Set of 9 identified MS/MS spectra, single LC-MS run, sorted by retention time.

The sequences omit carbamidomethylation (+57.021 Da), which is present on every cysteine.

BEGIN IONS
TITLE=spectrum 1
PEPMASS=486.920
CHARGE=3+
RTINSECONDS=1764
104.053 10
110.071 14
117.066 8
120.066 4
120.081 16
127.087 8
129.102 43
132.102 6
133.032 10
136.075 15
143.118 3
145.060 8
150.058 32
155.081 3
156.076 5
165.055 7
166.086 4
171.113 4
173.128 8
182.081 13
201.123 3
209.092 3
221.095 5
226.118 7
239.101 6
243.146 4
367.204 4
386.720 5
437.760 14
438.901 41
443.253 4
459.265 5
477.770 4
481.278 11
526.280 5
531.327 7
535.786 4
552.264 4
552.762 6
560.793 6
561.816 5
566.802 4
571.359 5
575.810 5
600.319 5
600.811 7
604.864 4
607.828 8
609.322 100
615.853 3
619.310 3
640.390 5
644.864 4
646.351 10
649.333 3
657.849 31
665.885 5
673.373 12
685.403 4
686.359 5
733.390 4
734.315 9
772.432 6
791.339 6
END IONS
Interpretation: SGPPSRGSPVRQSF
Posterior probability: 0.90
Alternative assignments: none close
PTMs: none | Chemical formula: C62H99N21O20 | Backbone bonds with an ion: 6 of 13 | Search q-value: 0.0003 | Organism: Homo sapiens
Fragment ions: 166.086: y1, 733.390: y6, 367.204: y6²⁺, 560.793: y10²⁺, 609.322: y11²⁺, 657.849: y12²⁺, 438.901: y12³⁺, 686.359: y13²⁺, 145.060: b2, 600.319: y11-H2O²⁺, 600.811: y11-NH3²⁺, 649.333: y12-NH3²⁺, 117.066: a2, 120.081: immonium F

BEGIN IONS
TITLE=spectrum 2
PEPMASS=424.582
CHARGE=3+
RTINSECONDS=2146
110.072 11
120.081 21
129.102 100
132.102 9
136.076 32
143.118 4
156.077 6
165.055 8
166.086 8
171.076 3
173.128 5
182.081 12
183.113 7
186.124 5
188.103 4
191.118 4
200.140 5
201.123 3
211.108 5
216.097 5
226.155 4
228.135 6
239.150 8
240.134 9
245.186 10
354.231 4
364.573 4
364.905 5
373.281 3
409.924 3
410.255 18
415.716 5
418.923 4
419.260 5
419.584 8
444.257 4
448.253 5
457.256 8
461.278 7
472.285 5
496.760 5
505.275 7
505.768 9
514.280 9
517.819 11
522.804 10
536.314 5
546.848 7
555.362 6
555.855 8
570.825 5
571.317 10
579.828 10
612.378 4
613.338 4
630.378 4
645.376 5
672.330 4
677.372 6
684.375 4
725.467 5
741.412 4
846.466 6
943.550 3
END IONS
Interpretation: INTGKQEGAKLL
Posterior probability: 0.99
Alternative assignments: none close
PTMs: none | Chemical formula: C55H98N16O18 | Backbone bonds with an ion: 7 of 11 | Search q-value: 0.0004 | Organism: Homo sapiens
Fragment ions: 132.102: y1, 245.186: y2, 373.281: y3, 630.378: y6, 943.550: y9, 472.285: y9²⁺, 522.804: y10²⁺, 579.828: y11²⁺, 228.135: b2, 514.280: b10²⁺, 570.825: b11²⁺, 612.378: y6-H2O, 741.412: y7-NH3, 571.317: y11-NH3²⁺, 211.108: b2-NH3, 505.275: b10-H2O²⁺, 505.768: b10-NH3²⁺, 200.140: a2

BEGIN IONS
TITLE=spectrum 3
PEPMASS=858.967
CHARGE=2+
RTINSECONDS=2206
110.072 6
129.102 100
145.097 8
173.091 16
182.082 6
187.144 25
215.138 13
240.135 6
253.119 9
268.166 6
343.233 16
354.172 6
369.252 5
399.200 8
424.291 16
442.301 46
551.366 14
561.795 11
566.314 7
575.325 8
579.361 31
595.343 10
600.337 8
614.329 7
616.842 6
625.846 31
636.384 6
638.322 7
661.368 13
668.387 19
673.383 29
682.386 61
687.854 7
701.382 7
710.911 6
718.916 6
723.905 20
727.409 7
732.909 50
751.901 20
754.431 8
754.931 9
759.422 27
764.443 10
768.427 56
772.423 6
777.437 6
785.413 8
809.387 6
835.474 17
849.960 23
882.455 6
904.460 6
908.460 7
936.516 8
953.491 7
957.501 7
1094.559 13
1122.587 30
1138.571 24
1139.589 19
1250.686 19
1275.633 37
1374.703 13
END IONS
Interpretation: TLKVHGQATGEKLTAY
Posterior probability: 0.99
Alternative assignments: none close
PTMs: none | Chemical formula: C76H125N21O24 | Backbone bonds with an ion: 13 of 15 | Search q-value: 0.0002 | Organism: Homo sapiens
Fragment ions: 182.082: y1, 253.119: y2, 354.172: y3, 595.343: y5, 882.455: y8, 953.491: y9, 1138.571: y11, 1275.633: y12, 638.322: y12²⁺, 1374.703: y13, 687.854: y13²⁺, 751.901: y14²⁺, 215.138: b2, 343.233: b3, 442.301: b4, 579.361: b5, 636.384: b6, 764.443: b7, 835.474: b8, 936.516: b9, 1122.587: b11, 561.795: b11²⁺, 1250.686: b12, 625.846: b12²⁺, 682.386: b13²⁺, 732.909: b14²⁺, 768.427: b15²⁺, 424.291: b4-H2O, 616.842: b12-H2O²⁺, 673.383: b13-H2O²⁺, 723.905: b14-H2O²⁺, 759.422: b15-H2O²⁺, 187.144: a2, 551.366: a5, 849.960: precursor-H2O²⁺, 145.097: internal AT-CO, 173.091: internal AT, 110.072: immonium H

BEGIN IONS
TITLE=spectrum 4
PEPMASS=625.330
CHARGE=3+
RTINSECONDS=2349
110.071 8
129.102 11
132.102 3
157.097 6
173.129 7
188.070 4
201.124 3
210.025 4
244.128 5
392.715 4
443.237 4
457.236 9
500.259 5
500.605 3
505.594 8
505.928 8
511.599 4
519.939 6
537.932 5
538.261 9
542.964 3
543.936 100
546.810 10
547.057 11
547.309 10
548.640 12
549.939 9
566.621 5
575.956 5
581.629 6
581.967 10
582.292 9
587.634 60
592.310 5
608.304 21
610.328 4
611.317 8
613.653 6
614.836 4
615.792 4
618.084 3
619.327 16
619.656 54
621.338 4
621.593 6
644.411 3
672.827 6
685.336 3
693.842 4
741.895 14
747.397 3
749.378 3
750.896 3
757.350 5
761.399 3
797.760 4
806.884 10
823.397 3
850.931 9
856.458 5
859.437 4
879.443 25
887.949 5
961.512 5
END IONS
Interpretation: VGSMPRREGMERKDLL
Posterior probability: 0.99
Alternative assignments: none close
PTMs: none | Chemical formula: C77H136N26O24S2 | Backbone bonds with an ion: 8 of 15 | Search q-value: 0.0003 | Organism: Homo sapiens
Fragment ions: 132.102: y1, 644.411: y5, 961.512: y8, 859.437: y14²⁺, 887.949: y15²⁺, 592.310: y15³⁺, 157.097: b2, 244.128: b3, 392.715: b7²⁺, 457.236: b8²⁺, 615.792: b11²⁺, 693.842: b12²⁺, 614.836: y10-H2O²⁺, 741.895: y12-NH3²⁺, 850.931: y14-NH3²⁺, 879.443: y15-NH3²⁺, 685.336: b12-NH3²⁺, 749.378: b13-NH3²⁺, 806.884: b14-NH3²⁺, 129.102: a2, 619.327: precursor-H2O³⁺, 619.656: precursor-NH3³⁺

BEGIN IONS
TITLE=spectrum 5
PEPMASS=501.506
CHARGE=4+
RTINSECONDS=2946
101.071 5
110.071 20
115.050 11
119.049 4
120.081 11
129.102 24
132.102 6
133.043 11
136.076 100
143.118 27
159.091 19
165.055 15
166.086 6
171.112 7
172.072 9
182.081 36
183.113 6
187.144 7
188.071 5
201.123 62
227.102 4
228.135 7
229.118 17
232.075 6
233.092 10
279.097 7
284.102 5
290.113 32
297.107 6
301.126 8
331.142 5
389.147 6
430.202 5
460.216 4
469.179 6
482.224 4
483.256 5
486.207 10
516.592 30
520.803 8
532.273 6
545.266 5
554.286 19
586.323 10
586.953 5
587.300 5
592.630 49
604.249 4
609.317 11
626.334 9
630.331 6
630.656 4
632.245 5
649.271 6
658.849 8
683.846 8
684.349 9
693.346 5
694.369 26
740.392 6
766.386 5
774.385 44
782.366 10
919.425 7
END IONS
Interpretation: GGLDICAVKAVHGKDGKDY
Posterior probability: 0.99
Alternative assignments: none close
PTMs: only the fixed ones | Chemical formula: C86H139N25O28S | Backbone bonds with an ion: 13 of 18 | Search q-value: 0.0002 | Organism: Homo sapiens
Fragment ions: 182.081: y1, 297.107: y2, 482.224: y4, 782.366: y7, 919.425: y8, 460.216: y8²⁺, 545.266: y10²⁺, 609.317: y11²⁺, 658.849: y12²⁺, 694.369: y13²⁺, 774.385: y14²⁺, 516.592: y14³⁺, 554.286: y15³⁺, 592.630: y16³⁺, 115.050: b2, 228.135: b3, 279.097: y2-H2O, 143.118: internal GL-CO, 171.112: internal GL, 201.123: internal LD-CO, 229.118: internal LD, 232.075: internal CA, 331.142: internal CAV, 389.147: internal DIC, 110.071: immonium H, 133.043: immonium C(cam), 136.076: immonium Y

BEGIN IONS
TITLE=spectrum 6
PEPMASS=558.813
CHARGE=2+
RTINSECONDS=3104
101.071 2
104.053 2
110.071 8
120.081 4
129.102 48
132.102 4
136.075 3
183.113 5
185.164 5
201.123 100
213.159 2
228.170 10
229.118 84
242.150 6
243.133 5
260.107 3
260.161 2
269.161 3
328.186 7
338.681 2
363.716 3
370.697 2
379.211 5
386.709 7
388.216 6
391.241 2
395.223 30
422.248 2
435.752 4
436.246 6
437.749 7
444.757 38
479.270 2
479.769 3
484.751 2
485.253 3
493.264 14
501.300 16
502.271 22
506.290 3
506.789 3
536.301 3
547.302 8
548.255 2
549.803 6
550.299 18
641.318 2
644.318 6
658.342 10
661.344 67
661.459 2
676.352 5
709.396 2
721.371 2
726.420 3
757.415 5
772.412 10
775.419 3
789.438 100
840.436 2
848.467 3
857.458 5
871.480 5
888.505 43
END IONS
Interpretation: DLVKNRMQL
Posterior probability: 0.99
Alternative assignments: none close
PTMs: none | Chemical formula: C47H85N15O14S | Backbone bonds with an ion: 8 of 8 | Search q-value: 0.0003 | Organism: Homo sapiens
Fragment ions: 132.102: y1, 260.161: y2, 547.302: y4, 661.344: y5, 789.438: y6, 395.223: y6²⁺, 888.505: y7, 444.757: y7²⁺, 501.300: y8²⁺, 229.118: b2, 328.186: b3, 726.420: b6, 363.716: b6²⁺, 857.458: b7, 493.264: b8²⁺, 242.150: y2-H2O, 243.133: y2-NH3, 644.318: y5-NH3, 772.412: y6-NH3, 386.709: y6-NH3²⁺, 871.480: y7-NH3, 436.246: y7-NH3²⁺, 709.396: b6-NH3, 840.436: b7-NH3, 484.751: b8-NH3²⁺, 201.123: a2, 549.803: precursor-H2O²⁺, 550.299: precursor-NH3²⁺, 185.164: internal LV-CO, 213.159: internal LV, 228.170: internal VK, 260.107: internal MQ, 101.071: immonium Q, 104.053: immonium M, 485.253: b8-NH3²⁺ isotope

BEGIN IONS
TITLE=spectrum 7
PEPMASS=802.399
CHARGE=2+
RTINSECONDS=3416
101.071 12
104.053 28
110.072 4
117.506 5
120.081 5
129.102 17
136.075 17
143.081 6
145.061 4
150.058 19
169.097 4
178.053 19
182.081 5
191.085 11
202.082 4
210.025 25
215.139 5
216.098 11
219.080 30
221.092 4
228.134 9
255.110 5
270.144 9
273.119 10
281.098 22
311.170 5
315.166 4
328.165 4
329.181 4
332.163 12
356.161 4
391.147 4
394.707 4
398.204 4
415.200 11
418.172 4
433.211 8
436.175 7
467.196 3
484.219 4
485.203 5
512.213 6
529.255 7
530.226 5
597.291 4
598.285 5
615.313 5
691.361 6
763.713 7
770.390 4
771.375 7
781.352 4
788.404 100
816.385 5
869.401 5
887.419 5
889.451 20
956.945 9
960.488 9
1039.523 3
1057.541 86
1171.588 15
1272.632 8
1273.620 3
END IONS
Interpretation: SMLTNPATPPARGQY
Posterior probability: 0.99
Alternative assignments: none close
PTMs: none | Chemical formula: C69H110N20O22S | Backbone bonds with an ion: 8 of 14 | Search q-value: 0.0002 | Organism: Homo sapiens
Fragment ions: 182.081: y1, 788.404: y7, 394.707: y7²⁺, 889.451: y8, 960.488: y9, 1057.541: y10, 1171.588: y11, 1272.632: y12, 219.080: b2, 332.163: b3, 433.211: b4, 816.385: b8, 771.375: y7-NH3, 1039.523: y10-H2O, 415.200: b4-H2O, 530.226: b5-NH3, 191.085: a2, 169.097: internal PA, 215.139: internal LT, 216.098: internal TN, 270.144: internal PAT, 311.170: internal LTN-H2O, 329.181: internal LTN, 101.071: immonium Q, 104.053: immonium M, 136.075: immonium Y

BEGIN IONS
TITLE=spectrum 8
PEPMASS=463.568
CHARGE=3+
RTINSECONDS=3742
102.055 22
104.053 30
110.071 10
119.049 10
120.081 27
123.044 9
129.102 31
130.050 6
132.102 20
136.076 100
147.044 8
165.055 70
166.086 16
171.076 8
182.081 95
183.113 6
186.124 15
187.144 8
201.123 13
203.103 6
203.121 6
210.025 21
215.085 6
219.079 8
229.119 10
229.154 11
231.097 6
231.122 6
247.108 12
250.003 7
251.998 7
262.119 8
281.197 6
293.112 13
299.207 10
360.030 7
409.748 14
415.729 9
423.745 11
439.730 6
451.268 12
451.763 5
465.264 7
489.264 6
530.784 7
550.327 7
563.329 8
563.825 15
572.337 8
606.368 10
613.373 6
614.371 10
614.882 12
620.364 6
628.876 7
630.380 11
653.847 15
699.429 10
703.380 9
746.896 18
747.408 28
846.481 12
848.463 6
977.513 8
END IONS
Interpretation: SRKFVEVMTEY
Posterior probability: 0.90
Alternative assignments: none close
PTMs: none | Chemical formula: C62H97N15O19S | Backbone bonds with an ion: 4 of 10 | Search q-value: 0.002 | Organism: Homo sapiens
Fragment ions: 182.081: y1, 747.408: b6, 846.481: b7, 423.745: b7²⁺, 977.513: b8, 489.264: b8²⁺, 293.112: y2-H2O, 530.784: b9-H2O²⁺, 102.055: immonium E, 104.053: immonium M, 120.081: immonium F, 136.076: immonium Y

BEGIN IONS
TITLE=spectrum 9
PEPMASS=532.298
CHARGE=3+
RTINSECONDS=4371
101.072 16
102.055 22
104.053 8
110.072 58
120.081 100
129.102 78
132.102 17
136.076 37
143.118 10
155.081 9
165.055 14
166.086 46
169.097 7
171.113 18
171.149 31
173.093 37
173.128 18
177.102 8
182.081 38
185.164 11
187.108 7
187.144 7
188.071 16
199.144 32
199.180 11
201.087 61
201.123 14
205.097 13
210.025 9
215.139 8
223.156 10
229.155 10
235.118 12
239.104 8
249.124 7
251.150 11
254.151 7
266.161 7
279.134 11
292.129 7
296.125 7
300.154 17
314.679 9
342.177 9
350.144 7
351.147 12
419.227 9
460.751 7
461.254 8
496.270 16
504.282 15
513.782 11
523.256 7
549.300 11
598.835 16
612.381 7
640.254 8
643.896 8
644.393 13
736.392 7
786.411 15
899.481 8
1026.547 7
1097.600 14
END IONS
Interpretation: AEVVVASENSVHKLL
Posterior probability: 0.99
Alternative assignments: none close
PTMs: none | Chemical formula: C70H119N19O23 | Backbone bonds with an ion: 7 of 14 | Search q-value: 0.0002 | Organism: Homo sapiens
Fragment ions: 132.102: y1, 187.144: y3²⁺, 1026.547: y9, 513.782: y9²⁺, 1097.600: y10, 549.300: y10²⁺, 598.835: y11²⁺, 201.087: b2, 300.154: b3, 173.093: a2, 102.055: immonium E, 110.072: immonium H

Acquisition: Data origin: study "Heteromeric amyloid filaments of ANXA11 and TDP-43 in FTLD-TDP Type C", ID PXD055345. Taxon: Homo sapiens. Proteins were proteolysed with chymotrypsin. Acquisition details: instrument Q Exactive Plus, fragmentation HCD.